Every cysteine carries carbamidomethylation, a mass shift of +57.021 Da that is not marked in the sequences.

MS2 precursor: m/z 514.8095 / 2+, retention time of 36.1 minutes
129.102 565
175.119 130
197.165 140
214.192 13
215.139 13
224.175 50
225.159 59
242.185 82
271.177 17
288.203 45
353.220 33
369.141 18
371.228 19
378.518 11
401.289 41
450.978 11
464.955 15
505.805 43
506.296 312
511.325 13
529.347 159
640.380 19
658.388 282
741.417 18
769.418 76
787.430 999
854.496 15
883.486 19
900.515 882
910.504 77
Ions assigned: y1 175.119, a2 214.192, b2-H2O 224.175, b2-NH3 225.159, b2 242.185, y2-NH3 271.177, y2 288.203, b3-H2O 353.220, b3 371.228, y3 401.289, parent-H2O++ 505.805, parent-NH3++ 506.296, y4 529.347, y5-H2O 640.380, y5 658.388, b6 741.417, y6-H2O 769.418, y6 787.430, b7 854.496, y7-NH3 883.486, y7 900.515
Interpretation: KLEEQILR
Confidence: 0.99
Calculated mass: 1027.6026 Da
Error: +1.8 ppm
Measured neutral mass: 1027.604 Da

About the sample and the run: Organism(s): Homo sapiens. Proteins were digested with trypsin. Fragment ions were generated by HCD.